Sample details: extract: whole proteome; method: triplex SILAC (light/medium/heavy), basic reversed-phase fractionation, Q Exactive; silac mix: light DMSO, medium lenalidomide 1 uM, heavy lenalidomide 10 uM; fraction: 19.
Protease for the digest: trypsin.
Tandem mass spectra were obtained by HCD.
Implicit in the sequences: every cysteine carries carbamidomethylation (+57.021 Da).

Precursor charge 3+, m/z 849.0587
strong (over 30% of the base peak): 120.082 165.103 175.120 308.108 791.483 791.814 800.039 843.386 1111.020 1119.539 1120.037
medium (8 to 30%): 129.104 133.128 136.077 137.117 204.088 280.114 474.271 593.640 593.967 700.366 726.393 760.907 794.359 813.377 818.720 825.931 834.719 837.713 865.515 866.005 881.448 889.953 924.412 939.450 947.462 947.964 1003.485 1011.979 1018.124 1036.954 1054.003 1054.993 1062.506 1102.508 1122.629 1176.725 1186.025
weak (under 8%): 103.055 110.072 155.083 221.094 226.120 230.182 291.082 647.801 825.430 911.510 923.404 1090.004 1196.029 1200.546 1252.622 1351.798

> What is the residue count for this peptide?
The peptide is 20 residues long.

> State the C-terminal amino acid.
R = arginine.

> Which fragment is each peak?
175.120 (y1), 474.271 (y4), 700.366 (y6), 760.907 (y12(2+)), 825.430 (y13(2+)), 889.953 (y14(2+)), 947.462 (y15(2+)), 1011.979 (y16(2+)), 1062.506 (y17(2+)), 1119.539 (y18(2+)), 800.039 (y19(3+)), 308.108 (b2), 923.404 (b14(2+)), 1186.025 (b19(2+)), 881.448 (y14-NH3(2+)), 1054.003 (y17-NH3(2+)), 1111.020 (y18-NH3(2+)), 280.114 (a2), 843.386 (precursor-NH3(3+)), 120.082 (immonium F), 136.077 (immonium Y), 947.964 (y15(2+) iso1), 1120.037 (y18(2+) iso1)

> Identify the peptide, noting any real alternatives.
FCNTEDEETMYLRRPEGIER
Probability: 99%
Runners-up: none found